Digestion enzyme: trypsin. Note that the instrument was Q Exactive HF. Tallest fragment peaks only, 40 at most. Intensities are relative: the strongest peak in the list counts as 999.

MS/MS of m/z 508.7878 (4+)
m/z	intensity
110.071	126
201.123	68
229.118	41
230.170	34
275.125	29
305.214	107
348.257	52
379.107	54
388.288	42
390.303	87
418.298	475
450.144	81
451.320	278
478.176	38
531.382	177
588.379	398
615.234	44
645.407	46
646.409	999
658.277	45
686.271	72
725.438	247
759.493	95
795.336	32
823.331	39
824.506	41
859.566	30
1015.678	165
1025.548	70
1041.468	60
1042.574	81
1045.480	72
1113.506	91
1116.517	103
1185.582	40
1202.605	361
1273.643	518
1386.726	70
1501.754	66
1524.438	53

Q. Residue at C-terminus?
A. K (lysine).

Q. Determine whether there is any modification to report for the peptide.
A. Yes. Mods: a TMTpro tag on the N-terminus, carbamidomethylation on C6, dioxidation on W7 and a TMTpro tag on K11.

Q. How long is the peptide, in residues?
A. 11 residues.

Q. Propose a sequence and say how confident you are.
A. [+304.2071]-LLDIAC[+57.0215]W[+31.9898]VHHK[+304.2071] (good, 90%)

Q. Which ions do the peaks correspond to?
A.
immonium H	110.071
int. LD-CO	201.123
int. LD	229.118
int. HH	275.125
tag ion	305.214
int. C[+57.0215]W[+31.9898]	379.107
a1	390.303
b1	418.298
int. AC[+57.0215]W[+31.9898]	450.144
y1	451.320
int. C[+57.0215]W[+31.9898]V	478.176
b2	531.382
y2	588.379
int. C[+57.0215]W[+31.9898]VH	615.234
b3	646.409
y3	725.438
b4	759.493
y4	824.506
y5-NH3	1025.548
y5	1042.574
y6-NH3	1185.582
y6	1202.605
y7	1273.643
y8	1386.726
y9	1501.754

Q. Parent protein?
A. Cathepsin D (Ctsd, P24268), residues 112 to 122.

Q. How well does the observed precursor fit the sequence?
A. The calculated value is m/z 508.7878, and the resulting error is 0.0 ppm.